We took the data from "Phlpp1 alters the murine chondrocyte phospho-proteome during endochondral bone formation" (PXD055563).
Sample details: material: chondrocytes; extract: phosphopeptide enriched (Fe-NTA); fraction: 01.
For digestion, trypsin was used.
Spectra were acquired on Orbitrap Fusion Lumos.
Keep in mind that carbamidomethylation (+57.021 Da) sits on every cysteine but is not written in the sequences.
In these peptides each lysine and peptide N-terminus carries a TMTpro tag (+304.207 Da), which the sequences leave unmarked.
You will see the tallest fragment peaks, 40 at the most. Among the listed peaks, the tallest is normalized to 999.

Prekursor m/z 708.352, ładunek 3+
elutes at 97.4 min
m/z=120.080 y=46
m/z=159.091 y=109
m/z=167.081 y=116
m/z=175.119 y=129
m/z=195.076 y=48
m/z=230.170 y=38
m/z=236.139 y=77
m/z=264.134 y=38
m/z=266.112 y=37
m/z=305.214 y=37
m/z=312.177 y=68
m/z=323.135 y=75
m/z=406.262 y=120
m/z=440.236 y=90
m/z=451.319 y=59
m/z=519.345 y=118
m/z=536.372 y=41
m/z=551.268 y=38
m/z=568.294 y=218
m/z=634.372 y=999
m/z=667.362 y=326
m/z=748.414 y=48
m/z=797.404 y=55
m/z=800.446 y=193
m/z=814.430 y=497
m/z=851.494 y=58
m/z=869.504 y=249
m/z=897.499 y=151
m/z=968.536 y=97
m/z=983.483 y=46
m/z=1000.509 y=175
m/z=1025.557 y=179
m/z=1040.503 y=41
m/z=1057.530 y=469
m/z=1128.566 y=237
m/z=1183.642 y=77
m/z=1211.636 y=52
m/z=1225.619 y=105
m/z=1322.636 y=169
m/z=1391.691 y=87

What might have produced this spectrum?
TLDPS(ph)PAGWFVQQHR (0.99)

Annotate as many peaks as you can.
b3 at 634.37; y6 at 814.43; y8 at 1057.53; y5 at 667.36; y9 at 1128.57; y4 at 568.29; b5-98 at 800.45; b8-98 at 1025.56; y7 at 1000.51; b6-98 at 897.50; y1 at 175.12; b1 at 406.26; b2 at 519.35; immonium W at 159.09; y10 at 1225.62; b7-98 at 968.54; y3 at 440.24; y12-98 at 1391.69; y2 at 312.18; y6-17 at 797.40; b9-98 at 1211.64; y7-17 at 983.48; immonium F at 120.08; y8-17 at 1040.50; y4-17 at 551.27; intact tag at 305.21

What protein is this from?
Serine/threonine-protein kinase 11-interacting protein (Stk11ip, Q3TAA7), residues 401 to 415.

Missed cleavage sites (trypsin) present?
Missed cleavages: none.

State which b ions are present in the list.
b1, b2 and b3.

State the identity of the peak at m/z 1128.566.
You are looking at y9 at m/z 1128.566, which corresponds to the last 9 residues (AGWFVQQHR), charge 1+.